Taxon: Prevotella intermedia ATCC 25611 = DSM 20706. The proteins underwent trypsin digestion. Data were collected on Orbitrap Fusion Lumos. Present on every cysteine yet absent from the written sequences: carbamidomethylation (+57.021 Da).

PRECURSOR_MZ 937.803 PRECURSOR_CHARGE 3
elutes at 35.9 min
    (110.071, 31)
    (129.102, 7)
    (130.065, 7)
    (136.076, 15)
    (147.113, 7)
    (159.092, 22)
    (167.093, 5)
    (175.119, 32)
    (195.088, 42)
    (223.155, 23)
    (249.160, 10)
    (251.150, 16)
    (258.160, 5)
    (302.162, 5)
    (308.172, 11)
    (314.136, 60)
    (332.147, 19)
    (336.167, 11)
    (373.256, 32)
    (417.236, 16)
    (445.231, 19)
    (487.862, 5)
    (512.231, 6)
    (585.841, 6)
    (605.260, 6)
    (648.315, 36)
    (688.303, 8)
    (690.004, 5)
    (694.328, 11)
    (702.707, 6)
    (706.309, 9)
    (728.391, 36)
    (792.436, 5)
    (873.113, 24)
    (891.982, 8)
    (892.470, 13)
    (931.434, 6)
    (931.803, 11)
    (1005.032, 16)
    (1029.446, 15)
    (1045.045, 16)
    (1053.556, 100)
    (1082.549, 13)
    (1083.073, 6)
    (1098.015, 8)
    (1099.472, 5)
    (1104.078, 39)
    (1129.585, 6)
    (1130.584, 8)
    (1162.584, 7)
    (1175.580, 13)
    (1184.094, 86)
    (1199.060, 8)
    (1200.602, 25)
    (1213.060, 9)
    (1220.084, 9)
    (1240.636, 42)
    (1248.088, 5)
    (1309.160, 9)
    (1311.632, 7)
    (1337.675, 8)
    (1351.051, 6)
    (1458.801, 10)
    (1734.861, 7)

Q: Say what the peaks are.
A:
  175.119 y1 +R
  373.256 y3 +VV
  648.315 y5 +CD
  1200.602 y10
  728.391 y12^2 +VR
  891.982 y15^2 +VVE
  1005.032 y17^2 +PE
  1053.556 y18^2 +P
  1104.078 y19^2 +T
  1184.094 y20^2 +C
  1240.636 y21^2 +I
  1309.160 y22^2 +H
  873.113 y22^3
  1337.675 y23^2 +G
  195.088 b2 +HG
  332.147 b3 +H
  445.231 b4 +I
  605.260 b5 +C
  706.309 b6 +T
  1082.549 b19^2
  1220.084 b21^2 +CD
  1045.045 y18-NH3^2
  1175.580 y20-NH3^2
  314.136 b3-H2O
  688.303 b6-H2O
  167.093 a2
  417.236 a4
  931.803 p-H2O^3
  223.155 internal HI-CO
  251.150 internal HI
  308.172 internal GHI
  512.231 internal HICT
  110.071 imm H

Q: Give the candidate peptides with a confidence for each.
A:
#1 HGHICTPPEVVEVRPQVLDCDVVR (prob. 0.99)